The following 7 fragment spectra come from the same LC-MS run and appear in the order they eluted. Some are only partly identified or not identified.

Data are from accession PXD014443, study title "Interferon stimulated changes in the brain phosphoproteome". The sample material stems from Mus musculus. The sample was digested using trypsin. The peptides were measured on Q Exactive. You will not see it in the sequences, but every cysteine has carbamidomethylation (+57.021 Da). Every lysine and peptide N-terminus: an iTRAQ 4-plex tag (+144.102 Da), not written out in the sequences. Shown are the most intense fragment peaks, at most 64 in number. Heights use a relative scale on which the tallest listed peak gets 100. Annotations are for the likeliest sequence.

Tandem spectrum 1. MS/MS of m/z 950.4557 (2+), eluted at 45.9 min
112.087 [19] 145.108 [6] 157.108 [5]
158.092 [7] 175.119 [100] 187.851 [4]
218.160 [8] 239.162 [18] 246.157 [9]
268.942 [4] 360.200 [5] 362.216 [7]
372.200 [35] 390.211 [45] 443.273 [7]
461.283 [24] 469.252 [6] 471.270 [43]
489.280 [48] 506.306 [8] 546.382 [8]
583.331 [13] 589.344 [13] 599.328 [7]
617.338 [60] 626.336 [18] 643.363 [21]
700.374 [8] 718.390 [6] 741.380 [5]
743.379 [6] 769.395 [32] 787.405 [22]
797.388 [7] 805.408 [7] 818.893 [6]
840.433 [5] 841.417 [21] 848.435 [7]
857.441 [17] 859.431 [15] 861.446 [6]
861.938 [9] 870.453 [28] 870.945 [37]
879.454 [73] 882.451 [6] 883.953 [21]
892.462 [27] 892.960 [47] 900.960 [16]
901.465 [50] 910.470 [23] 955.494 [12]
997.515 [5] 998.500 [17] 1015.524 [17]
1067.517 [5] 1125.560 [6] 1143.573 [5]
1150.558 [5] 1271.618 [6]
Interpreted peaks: 175.12 [y1 +R]; 643.36 [y6]; 1015.52 [y10]; 246.16 [b1 +T]; 390.21 [b3 +GS]; 489.28 [b4 +V]; 617.34 [b5 +Q]; 718.39 [b6 +T]; 157.11 [y1-H2O]; 158.09 [y1-NH3]; 626.34 [y6-NH3]; 997.52 [y10-H2O]; 998.50 [y10-NH3]; 372.20 [b3-H2O]; 471.27 [b4-H2O]; 599.33 [b5-H2O]; 700.37 [b6-H2O]; 787.41 [b7-H3PO4]; 218.16 [a1]; 362.22 [a3]; 461.28 [a4]; 589.34 [a5]; 901.47 [precursor-H3PO4++]; 469.25 [int. PGTGR]; 112.09 [R-NH3 immonium]; 145.11 [intact tag]
Candidate: TGSVQTS[+79.9663]PSSTPGTGRR (fairly confident, 95%)

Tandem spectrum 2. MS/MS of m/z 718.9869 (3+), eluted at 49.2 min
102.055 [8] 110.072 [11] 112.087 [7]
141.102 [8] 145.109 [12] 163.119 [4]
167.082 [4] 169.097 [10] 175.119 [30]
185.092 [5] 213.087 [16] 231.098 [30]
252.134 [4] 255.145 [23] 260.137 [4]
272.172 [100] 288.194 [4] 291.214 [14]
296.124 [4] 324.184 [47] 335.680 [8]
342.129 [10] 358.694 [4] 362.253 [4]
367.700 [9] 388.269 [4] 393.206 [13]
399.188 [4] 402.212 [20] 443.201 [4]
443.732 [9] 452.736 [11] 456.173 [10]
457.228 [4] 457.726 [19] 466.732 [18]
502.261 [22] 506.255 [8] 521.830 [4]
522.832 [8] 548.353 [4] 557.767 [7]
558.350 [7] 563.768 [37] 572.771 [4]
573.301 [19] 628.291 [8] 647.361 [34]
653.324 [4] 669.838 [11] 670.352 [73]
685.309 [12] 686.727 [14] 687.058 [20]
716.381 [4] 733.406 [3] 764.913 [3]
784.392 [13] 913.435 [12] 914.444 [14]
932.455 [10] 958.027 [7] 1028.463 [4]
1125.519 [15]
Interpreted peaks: 175.12 [y1 +R]; 272.17 [y2 +P]; 502.26 [y4 +TE]; 573.30 [y5 +A]; 670.35 [y6 +P]; 335.68 [y6++]; 784.39 [y7 +N]; 913.44 [y8 +E]; 1028.46 [y9 +D]; 1125.52 [y10 +P]; 260.14 [b1 +D]; 647.36 [b3 +KD]; 324.18 [b3++]; 367.70 [b4++ +S]; 255.15 [y2-NH3]; 653.32 [y6-NH3]; 716.38 [b4-H2O]; 358.69 [b4-H2O++]; 402.21 [b5-H3PO4++]; 932.46 [b6-H3PO4]; 466.73 [b6-H3PO4++]; 572.77 [b8-H3PO4++]; 141.10 [int. PA-CO]; 169.10 [int. PA]; 185.09 [int. PD-CO]; 213.09 [int. PD]; 231.10 [int. TE]; 342.13 [int. EPD]; 399.19 [int. PATE]; 456.17 [int. PDEN]; 102.06 [E immonium]; 112.09 [R-NH3 immonium]; 145.11 [intact tag]
Candidate: DKDSS[+79.9663]EPDENPATEPR (leaning, 65%); DKDS[+79.9663]SEPDENPATEPR (doubtful, 35%)

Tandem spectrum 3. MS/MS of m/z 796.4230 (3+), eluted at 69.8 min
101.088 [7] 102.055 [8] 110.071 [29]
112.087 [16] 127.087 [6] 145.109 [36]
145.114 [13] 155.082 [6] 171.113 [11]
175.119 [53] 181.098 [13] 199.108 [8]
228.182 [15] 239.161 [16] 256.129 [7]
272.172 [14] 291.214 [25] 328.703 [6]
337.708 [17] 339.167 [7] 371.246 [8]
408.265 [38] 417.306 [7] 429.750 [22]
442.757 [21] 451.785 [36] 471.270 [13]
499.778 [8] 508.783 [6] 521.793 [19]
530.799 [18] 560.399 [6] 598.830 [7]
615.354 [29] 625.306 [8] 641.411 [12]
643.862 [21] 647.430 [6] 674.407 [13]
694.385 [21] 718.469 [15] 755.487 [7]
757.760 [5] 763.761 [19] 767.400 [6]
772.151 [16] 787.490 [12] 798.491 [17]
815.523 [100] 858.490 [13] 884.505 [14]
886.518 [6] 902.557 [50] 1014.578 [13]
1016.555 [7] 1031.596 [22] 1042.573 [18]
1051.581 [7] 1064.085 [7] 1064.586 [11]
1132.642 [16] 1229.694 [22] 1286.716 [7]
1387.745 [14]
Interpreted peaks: 175.12 [y1 +R]; 560.40 [y3 +LK]; 647.43 [y4 +S]; 718.47 [y5 +A]; 815.52 [y6 +P]; 408.27 [y6++]; 902.56 [y7 +S]; 451.79 [y7++]; 1031.60 [y8 +E]; 1132.64 [y9 +T]; 1229.69 [y10 +P]; 615.35 [y10++]; 1286.72 [y11 +G]; 643.86 [y11++]; 694.39 [y12++ +T]; 417.31 [b1 +K]; 798.49 [y6-NH3]; 1014.58 [y8-NH3]; 674.41 [b4-H3PO4]; 337.71 [b4-H3PO4++]; 787.49 [b5-H3PO4]; 530.80 [b8-H3PO4++]; 763.76 [precursor-H3PO4+++]; 127.09 [int. GP-CO]; 155.08 [int. GP]; 171.11 [int. PT-CO]; 181.10 [int. PT-H2O]; 199.11 [int. PT]; 256.13 [int. TGP]; 641.41 [int. PASLK]; 102.06 [E immonium]; 112.09 [R-NH3 immonium]; 145.11 [intact tag]
Candidate: KSTS[+79.9663]IDTGPTESPASLKR (tentative, 55%); KS[+79.9663]TSIDTGPTESPASLKR (doubtful, 25%); KST[+79.9663]SIDTGPTESPASLKR (doubtful, 20%)

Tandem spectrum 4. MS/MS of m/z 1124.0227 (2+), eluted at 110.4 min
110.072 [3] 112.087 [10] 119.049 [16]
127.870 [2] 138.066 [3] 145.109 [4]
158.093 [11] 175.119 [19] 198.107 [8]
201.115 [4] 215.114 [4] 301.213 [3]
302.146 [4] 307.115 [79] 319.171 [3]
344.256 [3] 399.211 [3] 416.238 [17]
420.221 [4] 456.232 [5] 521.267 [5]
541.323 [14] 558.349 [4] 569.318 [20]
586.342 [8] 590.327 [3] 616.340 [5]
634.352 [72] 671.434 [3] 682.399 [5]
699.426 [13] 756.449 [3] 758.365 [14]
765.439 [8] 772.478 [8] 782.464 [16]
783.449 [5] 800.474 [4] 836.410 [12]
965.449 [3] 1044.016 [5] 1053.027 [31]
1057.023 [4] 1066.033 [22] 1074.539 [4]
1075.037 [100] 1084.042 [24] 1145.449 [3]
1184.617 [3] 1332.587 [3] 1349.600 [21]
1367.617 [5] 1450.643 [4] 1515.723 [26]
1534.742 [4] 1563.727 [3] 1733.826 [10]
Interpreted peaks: 175.12 [y1 +R]; 319.17 [y3 +SG]; 420.22 [y4 +T]; 521.27 [y5 +T]; 634.35 [y6 +L]; 836.41 [y8 +SD]; 965.45 [y9 +E]; 301.21 [b1 +R]; 416.24 [b2 +D]; 586.34 [b4 +GL]; 699.43 [b5 +L]; 800.47 [b6 +T]; 158.09 [y1-NH3]; 215.11 [y2-NH3]; 302.15 [y3-NH3]; 616.34 [y6-H2O]; 1349.60 [y13-H3PO4]; 1450.64 [y14-H3PO4]; 1563.73 [y15-H3PO4]; 1733.83 [y17-H3PO4]; 399.21 [b2-NH3]; 456.23 [b3-NH3]; 569.32 [b4-NH3]; 682.40 [b5-NH3]; 782.46 [b6-H2O]; 783.45 [b6-NH3]; 1184.62 [b10-H3PO4]; 1515.72 [b13-H3PO4]; 758.37 [b13-H3PO4++]; 558.35 [a4]; 671.43 [a5]; 772.48 [a6]; 1075.04 [precursor-H3PO4++]; 112.09 [R-NH3 immonium]; 145.11 [intact tag]
Candidate: RDGLLTPS[+79.9663]MSESDLTTSGR (tentative, 55%); RDGLLTPSMS[+79.9663]ESDLTTSGR (tentative, 45%)

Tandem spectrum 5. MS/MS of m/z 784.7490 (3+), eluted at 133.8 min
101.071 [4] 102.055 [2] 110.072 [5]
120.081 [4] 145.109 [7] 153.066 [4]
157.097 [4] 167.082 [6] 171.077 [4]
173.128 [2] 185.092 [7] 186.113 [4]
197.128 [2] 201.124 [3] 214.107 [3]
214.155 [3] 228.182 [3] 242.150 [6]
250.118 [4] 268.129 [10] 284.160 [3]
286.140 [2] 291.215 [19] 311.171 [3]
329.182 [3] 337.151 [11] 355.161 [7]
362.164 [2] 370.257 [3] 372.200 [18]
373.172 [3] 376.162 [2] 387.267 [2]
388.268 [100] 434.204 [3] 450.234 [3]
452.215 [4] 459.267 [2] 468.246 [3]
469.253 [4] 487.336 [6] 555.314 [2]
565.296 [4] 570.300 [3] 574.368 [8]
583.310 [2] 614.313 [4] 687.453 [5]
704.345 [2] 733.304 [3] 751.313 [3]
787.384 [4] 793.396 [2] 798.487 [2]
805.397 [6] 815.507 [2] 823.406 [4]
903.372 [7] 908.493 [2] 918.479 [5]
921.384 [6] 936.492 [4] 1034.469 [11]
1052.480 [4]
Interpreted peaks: 291.22 [y1 +K]; 388.27 [y2 +P]; 487.34 [y3 +V]; 574.37 [y4 +S]; 687.45 [y5 +L]; 815.51 [y6 +Q]; 751.31 [b6]; 1052.48 [b9 +STI]; 370.26 [y2-H2O]; 798.49 [y6-NH3]; 372.20 [b3-H3PO4]; 469.25 [b4-H3PO4]; 733.30 [b6-H2O]; 921.38 [b8-H2O]; 1034.47 [b9-H2O]; 157.10 [int. PS-CO]; 167.08 [int. PS-H2O]; 173.13 [int. SL-CO]; 185.09 [int. PS]; 197.13 [int. VP]; 201.12 [int. SL]; 214.16 [int. LQ-CO]; 242.15 [int. LQ]; 268.13 [int. PST-H2O]; 284.16 [int. SVP]; 286.14 [int. PST]; 311.17 [int. SLQ-H2O]; 329.18 [int. SLQ]; 373.17 [int. PSST]; 583.31 [int. PPSSTI]; 614.31 [int. PSTSLQ]; 101.07 [Q immonium]; 145.11 [intact tag]
Candidate: ASS[+79.9663]PPSSTIPSTSLQLSVPK (fairly confident, 85%); AS[+79.9663]SPPSSTIPSTSLQLSVPK (doubtful, 10%)

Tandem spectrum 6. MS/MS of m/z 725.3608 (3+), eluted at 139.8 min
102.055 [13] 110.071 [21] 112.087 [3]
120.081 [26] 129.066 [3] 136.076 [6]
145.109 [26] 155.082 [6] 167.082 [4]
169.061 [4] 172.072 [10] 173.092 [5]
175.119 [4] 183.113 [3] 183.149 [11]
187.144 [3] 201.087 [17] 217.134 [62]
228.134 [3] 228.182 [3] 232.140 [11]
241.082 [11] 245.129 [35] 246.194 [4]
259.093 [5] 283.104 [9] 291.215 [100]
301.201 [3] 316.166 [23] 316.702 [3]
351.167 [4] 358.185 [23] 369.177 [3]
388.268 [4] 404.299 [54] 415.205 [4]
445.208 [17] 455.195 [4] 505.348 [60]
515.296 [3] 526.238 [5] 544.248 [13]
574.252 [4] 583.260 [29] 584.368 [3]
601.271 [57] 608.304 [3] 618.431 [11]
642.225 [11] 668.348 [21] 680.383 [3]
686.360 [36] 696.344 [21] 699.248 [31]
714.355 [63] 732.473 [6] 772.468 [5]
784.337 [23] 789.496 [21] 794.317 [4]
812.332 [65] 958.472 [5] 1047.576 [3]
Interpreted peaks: 291.22 [y1 +K]; 404.30 [y2 +I]; 505.35 [y3 +T]; 618.43 [y4 +L]; 732.47 [y5 +N]; 789.50 [y6 +G]; 1047.58 [y8 +EE]; 642.23 [b5]; 699.25 [b6 +G]; 812.33 [b7 +L]; 772.47 [y6-NH3]; 358.19 [b3-H3PO4]; 415.21 [b4-H3PO4]; 544.25 [b5-H3PO4]; 601.27 [b6-H3PO4]; 714.36 [b7-H3PO4]; 794.32 [b7-H2O]; 958.47 [b9-H3PO4]; 784.34 [a7]; 172.07 [int. GN]; 173.09 [int. AE-CO]; 201.09 [int. AE]; 217.13 [int. PF-CO]; 228.13 [int. NL]; 241.08 [int. EE-H2O]; 245.13 [int. PF]; 259.09 [int. EE]; 316.17 [int. PFA]; 445.21 [int. PFAE]; 574.25 [int. PFAEE]; 102.06 [E immonium]; 120.08 [F immonium]; 145.11 [intact tag]
Candidate: GSS[+79.9663]GEGLPFAEEGNLTIK (tentative, 60%); GS[+79.9663]SGEGLPFAEEGNLTIK (tentative, 40%)

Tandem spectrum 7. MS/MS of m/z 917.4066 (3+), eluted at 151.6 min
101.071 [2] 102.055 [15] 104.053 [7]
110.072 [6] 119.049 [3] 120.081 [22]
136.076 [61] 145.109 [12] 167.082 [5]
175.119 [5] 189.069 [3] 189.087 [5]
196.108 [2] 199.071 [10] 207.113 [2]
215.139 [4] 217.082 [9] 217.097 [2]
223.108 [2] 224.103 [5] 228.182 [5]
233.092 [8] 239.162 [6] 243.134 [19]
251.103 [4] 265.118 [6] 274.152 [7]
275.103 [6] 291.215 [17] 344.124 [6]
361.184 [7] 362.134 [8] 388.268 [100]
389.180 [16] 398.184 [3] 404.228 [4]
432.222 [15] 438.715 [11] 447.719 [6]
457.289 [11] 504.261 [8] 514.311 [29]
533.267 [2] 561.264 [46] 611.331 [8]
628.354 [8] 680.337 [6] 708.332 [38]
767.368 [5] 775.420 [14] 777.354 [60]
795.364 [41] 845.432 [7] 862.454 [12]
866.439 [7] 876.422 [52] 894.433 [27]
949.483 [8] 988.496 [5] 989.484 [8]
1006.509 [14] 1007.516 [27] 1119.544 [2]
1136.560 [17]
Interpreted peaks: 291.22 [y1 +K]; 388.27 [y2 +P]; 274.15 [b1 +E]; 361.18 [b2 +S]; 432.22 [b3 +A]; 561.26 [b4 +E]; 708.33 [b5 +F]; 795.36 [b6 +S]; 894.43 [b7 +V]; 1007.52 [b8 +L]; 1136.56 [b9 +E]; 457.29 [y3-H3PO4]; 514.31 [y4-H3PO4]; 628.35 [y5-H3PO4]; 775.42 [y6-H3PO4]; 862.45 [y7-H3PO4]; 949.48 [y8-H3PO4]; 1006.51 [y9-H3PO4]; 777.35 [b6-H2O]; 876.42 [b7-H2O]; 404.23 [a3]; 533.27 [a4]; 680.34 [a5]; 767.37 [a6]; 866.44 [a7]; 189.07 [int. MG]; 189.09 [int. SE-CO]; 199.07 [int. SE-H2O]; 215.14 [int. LE-CO]; 217.08 [int. SE]; 223.11 [int. YS-CO]; 233.09 [int. YS-H2O]; 243.13 [int. LE]; 251.10 [int. YS]; 102.06 [E immonium]; 104.05 [M immonium]; 120.08 [F immonium]; 136.08 [Y immonium]; 145.11 [intact tag]
Candidate: ESAEFSVLEYSEMGSSFNGS[+79.9663]PK (confident, 99%)